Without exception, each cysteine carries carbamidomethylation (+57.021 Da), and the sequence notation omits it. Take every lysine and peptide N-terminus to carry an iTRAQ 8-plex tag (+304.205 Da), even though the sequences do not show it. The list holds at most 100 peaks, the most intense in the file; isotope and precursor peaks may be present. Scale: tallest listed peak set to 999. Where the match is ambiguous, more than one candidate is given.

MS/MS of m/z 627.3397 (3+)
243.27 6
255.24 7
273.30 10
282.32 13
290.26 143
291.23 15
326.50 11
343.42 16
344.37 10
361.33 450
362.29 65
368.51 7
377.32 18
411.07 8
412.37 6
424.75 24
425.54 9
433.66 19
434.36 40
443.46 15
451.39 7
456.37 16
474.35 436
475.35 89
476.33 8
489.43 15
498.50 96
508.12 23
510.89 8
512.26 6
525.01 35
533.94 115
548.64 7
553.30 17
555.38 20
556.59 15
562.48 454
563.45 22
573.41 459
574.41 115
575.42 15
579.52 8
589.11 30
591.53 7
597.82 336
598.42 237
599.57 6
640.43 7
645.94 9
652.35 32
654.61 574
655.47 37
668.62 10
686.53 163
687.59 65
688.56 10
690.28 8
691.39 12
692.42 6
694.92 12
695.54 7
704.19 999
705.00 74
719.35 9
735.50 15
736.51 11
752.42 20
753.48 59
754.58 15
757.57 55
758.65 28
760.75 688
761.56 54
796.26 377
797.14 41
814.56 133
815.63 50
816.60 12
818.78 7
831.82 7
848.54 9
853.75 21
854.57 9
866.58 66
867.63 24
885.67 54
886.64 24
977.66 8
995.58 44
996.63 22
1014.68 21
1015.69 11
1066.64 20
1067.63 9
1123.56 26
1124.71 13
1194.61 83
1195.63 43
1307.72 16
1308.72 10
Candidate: EW(+31.99)TLEAGALVLADR
Probability correct: 90%
Modified residues: dioxidation on W2 | Mass error: -1.1 ppm | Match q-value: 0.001
Peak identities:
y2+ 290.26
y3+ 361.33
y3+ iso1 362.29
b1+ 434.36
y4+ 474.35
y4+ iso1 475.35
b5++ 498.50
y10++ 508.12
b6++ 533.94
b7++ 562.48
y5+ 573.41
y5+ iso1 574.41
b8-H2O++ 589.11
b8++ 597.82
b2+ 652.35
b9++ 654.61
y6+ 686.53
y6+ iso1 687.59
b10++ 704.19
b3+ 753.48
b3+ iso1 754.58
y7+ 757.57
y7+ iso1 758.65
b11++ 760.75
b12++ 796.26
y8+ 814.56
y8+ iso1 815.63
b13++ 853.75
b4+ 866.58
y9+ 885.67
y9+ iso1 886.64
b5+ 995.58
y10+ 1014.68
y10+ iso1 1015.69
b7+ 1123.56
b7+ iso1 1124.71
b8+ 1194.61
b8+ iso1 1195.63

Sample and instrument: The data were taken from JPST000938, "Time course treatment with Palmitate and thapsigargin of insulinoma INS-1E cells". The sample analysed here came from Rattus rattus. Recorded for this sample: material: INS-1E insulinoma cells; strain: INS-1E. Proteins were proteolysed with trypsin. Fragmentation: CID; instrument: LTQ Orbitrap Velos. MS2 resolution: low (0.5 m/z tolerance).